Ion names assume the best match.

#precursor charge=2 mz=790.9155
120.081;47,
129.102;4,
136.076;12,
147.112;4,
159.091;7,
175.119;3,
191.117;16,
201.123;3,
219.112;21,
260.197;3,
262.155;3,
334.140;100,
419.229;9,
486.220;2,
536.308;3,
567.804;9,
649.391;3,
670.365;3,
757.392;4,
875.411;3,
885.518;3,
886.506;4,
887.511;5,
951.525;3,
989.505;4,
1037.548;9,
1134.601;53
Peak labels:
* 147.112 = y(1) +K
* 260.197 = y(2) +L
* 536.308 = y(4) +EF
* 649.391 = y(5) +I
* 1037.548 = y(9)
* 1134.601 = y(10) +P
* 567.804 = y(10)^2
* 219.112 = b(2) +FA
* 334.140 = b(3) +D
* 129.102 = y(1)-H2O
* 191.117 = a(2)
* 486.220 = internal PSATE
* 120.081 = imm. F
Proposed peptide: FADLPSATEIEFLK (near certain, 99%)
PTMs: none | Chemical formula: C74H113N15O23 | Precursor mass error: +1.9 ppm | Share of listed intensity explained: 81% | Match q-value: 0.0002 | Source protein: TraB superfamily protein (CCNA_02312, A0A0H3CA42) | Organism: Caulobacter vibrioides | Termini: one end was not made by the enzyme

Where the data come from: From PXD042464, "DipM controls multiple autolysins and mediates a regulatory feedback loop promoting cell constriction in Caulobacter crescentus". Biological source: Caulobacter vibrioides. The sample: strain: NA1000 derivative; material: cells; extract: anti-FLAG co-immunoprecipitation after formaldehyde crosslinking. Cleavage enzyme: trypsin. Tandem mass spectra were obtained on Q Exactive Plus by means of HCD fragmentation.